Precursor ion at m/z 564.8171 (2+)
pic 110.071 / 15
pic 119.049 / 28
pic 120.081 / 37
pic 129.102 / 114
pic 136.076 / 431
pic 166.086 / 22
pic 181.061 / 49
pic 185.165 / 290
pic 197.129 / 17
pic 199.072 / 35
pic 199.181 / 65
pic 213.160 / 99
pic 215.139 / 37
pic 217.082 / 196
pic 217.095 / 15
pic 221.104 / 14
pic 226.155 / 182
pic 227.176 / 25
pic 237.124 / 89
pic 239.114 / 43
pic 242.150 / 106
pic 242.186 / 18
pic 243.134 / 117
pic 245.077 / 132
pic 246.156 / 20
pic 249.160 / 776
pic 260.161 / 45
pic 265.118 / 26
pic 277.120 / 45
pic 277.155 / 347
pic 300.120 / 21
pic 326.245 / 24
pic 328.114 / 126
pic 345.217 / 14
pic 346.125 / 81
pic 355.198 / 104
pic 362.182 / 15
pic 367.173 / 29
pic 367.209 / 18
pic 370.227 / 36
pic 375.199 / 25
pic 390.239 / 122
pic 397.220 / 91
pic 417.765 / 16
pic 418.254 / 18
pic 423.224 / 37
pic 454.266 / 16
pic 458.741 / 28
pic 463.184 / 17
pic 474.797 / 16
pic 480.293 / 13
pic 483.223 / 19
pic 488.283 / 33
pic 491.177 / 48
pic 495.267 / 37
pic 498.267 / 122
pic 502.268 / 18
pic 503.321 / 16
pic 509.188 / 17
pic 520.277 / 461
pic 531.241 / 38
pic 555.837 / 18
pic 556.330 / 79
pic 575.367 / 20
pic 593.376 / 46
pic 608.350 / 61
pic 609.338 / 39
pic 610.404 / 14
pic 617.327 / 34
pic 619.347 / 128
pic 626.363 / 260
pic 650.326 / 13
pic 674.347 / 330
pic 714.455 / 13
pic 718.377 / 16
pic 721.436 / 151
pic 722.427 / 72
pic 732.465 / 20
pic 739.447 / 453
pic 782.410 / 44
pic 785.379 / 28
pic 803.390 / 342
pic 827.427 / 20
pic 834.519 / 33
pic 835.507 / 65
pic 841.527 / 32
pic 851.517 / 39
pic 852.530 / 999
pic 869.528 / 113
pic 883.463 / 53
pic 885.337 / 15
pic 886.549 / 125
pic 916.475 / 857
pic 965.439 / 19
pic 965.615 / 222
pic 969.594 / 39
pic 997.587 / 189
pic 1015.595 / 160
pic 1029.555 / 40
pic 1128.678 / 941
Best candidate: VILEGELERA (prob. 0.99)
Mods: none; Molecular formula: C49H85N13O17; Calculated monoisotopic mass: 1127.6186 Da; Precursor mass error: +0.9 ppm; Share of listed intensity explained: 19%; Backbone bonds with an ion: 8 of 9; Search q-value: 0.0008; Source protein: Tropomyosin alpha-4 chain (TPM4, P67936); Location: 134-143; Organism: Homo sapiens; Stretches of unproven order: R9-A10
Fragment assignments:
- y8, 916.475
- y7, 803.390
- y6, 674.347
- a2, 185.165
- b2, 213.160
- y9, 1029.555
- y5, 617.327
- y4, 488.283
- y8(2+), 458.741
- y7-H2O, 785.379
- y3, 375.199
- b3, 326.245
- y2, 246.156
Likely interfering peptide: YLLLKTHQL, charge 2, m/z 564.84; its peaks: y2 260.161, b2 277.155, b3 390.239, y3 397.220, y4 498.267, b4 503.321, y5 626.363, b6 732.465, y6 739.447, y7 852.530, b7 869.528, y8 965.615, b8 997.587

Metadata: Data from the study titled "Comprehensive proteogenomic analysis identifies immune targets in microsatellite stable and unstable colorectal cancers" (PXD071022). Organism of origin: Homo sapiens. Recorded for this sample: material: primary tumor tissue (rectum); clinical group: rectum adenocarcinoma; extract: HLA class I peptides (W6/32 immunoprecipitation). Prep note: protease digestion skipped. The spectra were recorded on Orbitrap Ascend.